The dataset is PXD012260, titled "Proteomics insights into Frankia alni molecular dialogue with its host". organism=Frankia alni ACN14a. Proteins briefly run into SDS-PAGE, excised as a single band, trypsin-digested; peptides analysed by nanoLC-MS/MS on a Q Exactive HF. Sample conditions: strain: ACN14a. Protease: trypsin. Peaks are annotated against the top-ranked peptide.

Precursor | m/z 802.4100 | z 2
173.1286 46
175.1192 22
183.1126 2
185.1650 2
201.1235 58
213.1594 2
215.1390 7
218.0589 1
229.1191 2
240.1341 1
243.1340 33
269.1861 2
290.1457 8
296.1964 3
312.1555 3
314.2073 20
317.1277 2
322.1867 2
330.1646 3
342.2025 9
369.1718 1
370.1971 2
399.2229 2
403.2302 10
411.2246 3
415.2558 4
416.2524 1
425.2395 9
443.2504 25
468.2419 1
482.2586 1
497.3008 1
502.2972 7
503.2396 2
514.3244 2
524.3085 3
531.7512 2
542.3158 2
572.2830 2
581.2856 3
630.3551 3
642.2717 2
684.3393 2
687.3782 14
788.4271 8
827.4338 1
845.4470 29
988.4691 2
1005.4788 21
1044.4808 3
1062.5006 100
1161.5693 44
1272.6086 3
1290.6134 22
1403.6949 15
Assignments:
m/z 173.1286: a2+
m/z 175.1192: y1+
m/z 183.1126: b2-H2O+
m/z 185.1650: internal-VL-CO
m/z 201.1235: b2+
m/z 213.1594: internal-VL
m/z 215.1390: internal-LE-CO
m/z 218.0589: internal-GC(+57.02)
m/z 229.1191: internal-EV
m/z 243.1340: internal-LE
m/z 290.1457: y2+
m/z 296.1964: b3-H2O+
m/z 314.2073: b3+
m/z 317.1277: internal-VGC(+57.02)
m/z 342.2025: internal-VLE
m/z 399.2229: internal-LEVG
m/z 403.2302: y3+
m/z 415.2558: a4+
m/z 425.2395: b4-H2O+
m/z 443.2504: b4+
m/z 502.2972: y4+
m/z 503.2396: y9++
m/z 514.3244: a5+
m/z 524.3085: b5-H2O+
m/z 531.7512: y10++
m/z 542.3158: b5+
m/z 572.2830: y11-H2O++
m/z 581.2856: y11++
m/z 630.3551: y5+
m/z 687.3782: y6+
m/z 788.4271: y7+
m/z 827.4338: y8-H2O+
m/z 845.4470: y8+
m/z 1005.4788: y9+
m/z 1044.4808: y10-H2O+
m/z 1062.5006: y10+
m/z 1161.5693: y11+
m/z 1272.6086: y12-H2O+
m/z 1290.6134: y12+
m/z 1403.6949: y13+
Proposed sequence: TVLEVGC(+57.02)GTGQVLDR
Match confidence: very strong, 99%
Calculated mass: 1602.8036 Da | Precursor mass error: +1.2 ppm | Explained intensity: 95% | Bonds covered: 13 of 14 | Protein: S-adenosylmethionine transferase (FRAAL0300, Q0RTX0) | Species: Frankia alni | Neutral mass: 1602.805 Da | Residues the ladder does not order: T1-V2